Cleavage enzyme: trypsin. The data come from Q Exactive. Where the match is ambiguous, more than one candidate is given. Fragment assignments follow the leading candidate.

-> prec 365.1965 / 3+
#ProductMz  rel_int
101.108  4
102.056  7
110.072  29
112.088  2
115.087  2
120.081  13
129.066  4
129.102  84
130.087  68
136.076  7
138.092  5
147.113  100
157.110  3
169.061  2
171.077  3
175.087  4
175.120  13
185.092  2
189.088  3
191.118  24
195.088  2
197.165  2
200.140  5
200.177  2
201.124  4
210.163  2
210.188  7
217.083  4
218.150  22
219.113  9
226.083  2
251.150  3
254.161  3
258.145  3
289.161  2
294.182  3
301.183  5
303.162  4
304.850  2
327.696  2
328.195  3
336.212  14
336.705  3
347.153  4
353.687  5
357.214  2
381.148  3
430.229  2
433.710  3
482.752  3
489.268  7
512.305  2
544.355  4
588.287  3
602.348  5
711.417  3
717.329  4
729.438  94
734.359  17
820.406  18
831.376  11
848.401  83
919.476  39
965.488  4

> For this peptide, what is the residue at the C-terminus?
That is lysine (K).

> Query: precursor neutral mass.
With 1.00728 as the proton mass, (m/z − 1.00728) × 3 = 1092.568 Da.

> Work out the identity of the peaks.
147.113 -> y1 +K | 489.268 -> y4 +ENV | 157.110 -> b2^2 +RR | 303.162 -> b4^2 +YE | 734.359 -> b5 +E | 848.401 -> b6 +N | 129.102 -> y1-H2O | 130.087 -> y1-NH3 | 588.287 -> b4-NH3 | 717.329 -> b5-NH3 | 831.376 -> b6-NH3 | 820.406 -> a6 | 101.108 -> imm K | 102.056 -> imm E | 112.088 -> imm R-NH3 | 136.076 -> imm Y

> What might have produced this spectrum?
RRYEENVK, 99%

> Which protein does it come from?
Cytidylate kinase (cmk, P38493), residues 156 to 163.

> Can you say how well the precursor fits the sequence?
The calculated m/z equals 365.1965; accordingly, the error equals +0.1 ppm.

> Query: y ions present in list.
y1 and y4.